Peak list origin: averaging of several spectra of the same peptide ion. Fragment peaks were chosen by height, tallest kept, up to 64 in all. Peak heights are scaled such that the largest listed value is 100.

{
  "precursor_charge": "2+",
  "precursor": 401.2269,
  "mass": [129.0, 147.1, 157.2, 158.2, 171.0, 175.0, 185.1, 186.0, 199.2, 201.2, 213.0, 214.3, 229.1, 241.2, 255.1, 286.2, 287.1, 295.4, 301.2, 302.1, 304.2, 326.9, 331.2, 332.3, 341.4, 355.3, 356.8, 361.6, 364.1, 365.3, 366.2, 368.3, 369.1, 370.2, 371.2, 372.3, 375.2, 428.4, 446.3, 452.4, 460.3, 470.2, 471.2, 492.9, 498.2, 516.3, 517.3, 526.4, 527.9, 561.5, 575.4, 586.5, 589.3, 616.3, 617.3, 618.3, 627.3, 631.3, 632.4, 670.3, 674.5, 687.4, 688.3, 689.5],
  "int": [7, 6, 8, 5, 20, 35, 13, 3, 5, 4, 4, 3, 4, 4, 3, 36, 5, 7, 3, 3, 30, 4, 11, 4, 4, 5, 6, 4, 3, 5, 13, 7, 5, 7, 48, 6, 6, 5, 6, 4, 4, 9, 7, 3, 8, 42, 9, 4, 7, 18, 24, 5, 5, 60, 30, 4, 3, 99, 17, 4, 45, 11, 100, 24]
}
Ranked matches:
1) IGDIVER (0.95)
Mods: none; Chemical formula: C34H60N10O12; Share of listed intensity explained: 47%; Cleavages seen: 5 of 6; Protein's organism: Schizosaccharomyces pombe
Labelled peaks: 688.3 y6, 631.3 y5, 516.3 y4, 286.2 b3, 175.0 y1, 304.2 y2, 171.0 b2, 632.4 y5 isotope, 470.2 a5, 517.3 y4 isotope, 157.2 y1-H2O, 498.2 b5, 670.3 y6-H2O, 627.3 b6

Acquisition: This one is from Schizosaccharomyces pombe. Fragmentation technique: CID. The fragment scans are low resolution (about ±0.5 m/z).